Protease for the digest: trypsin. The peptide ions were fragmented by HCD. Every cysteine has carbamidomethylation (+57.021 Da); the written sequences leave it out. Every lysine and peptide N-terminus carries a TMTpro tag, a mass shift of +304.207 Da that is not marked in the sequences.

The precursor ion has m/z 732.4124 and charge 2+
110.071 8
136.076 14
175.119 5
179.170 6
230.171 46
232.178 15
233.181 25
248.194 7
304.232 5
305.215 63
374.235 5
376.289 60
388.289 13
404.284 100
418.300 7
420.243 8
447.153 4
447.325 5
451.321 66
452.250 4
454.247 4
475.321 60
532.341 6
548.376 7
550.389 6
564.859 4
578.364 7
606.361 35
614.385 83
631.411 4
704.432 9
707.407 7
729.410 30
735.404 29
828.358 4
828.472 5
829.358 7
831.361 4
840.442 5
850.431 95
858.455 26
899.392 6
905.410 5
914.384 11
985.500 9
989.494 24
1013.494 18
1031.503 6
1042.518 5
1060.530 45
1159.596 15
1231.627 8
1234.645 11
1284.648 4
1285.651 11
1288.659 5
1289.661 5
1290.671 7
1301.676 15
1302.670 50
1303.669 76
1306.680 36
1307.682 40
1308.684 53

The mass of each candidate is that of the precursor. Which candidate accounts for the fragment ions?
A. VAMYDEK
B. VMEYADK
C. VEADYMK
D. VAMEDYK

Select D (VAMEDYK). Matched b and y ions stand at 8 for A, 4 for B, 4 for C and 12 for D.

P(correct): 0.90
Fragment ions: 136.076: immonium Y | 305.215: intact tag | 376.289: a1+ | 404.284: b1+ | 447.153: internal AMED | 447.325: a2+ | 451.321: y1+ | 475.321: b2+ | 578.364: a3+ | 606.361: b3+ | 614.385: y2+ | 707.407: a4+ | 729.410: y3+ | 735.404: b4+ | 840.442: y4-H2O+ | 850.431: b5+ | 858.455: y4+ | 985.500: a6+ | 989.494: y5+ | 1013.494: b6+ | 1042.518: y6-H2O+ | 1060.530: y6+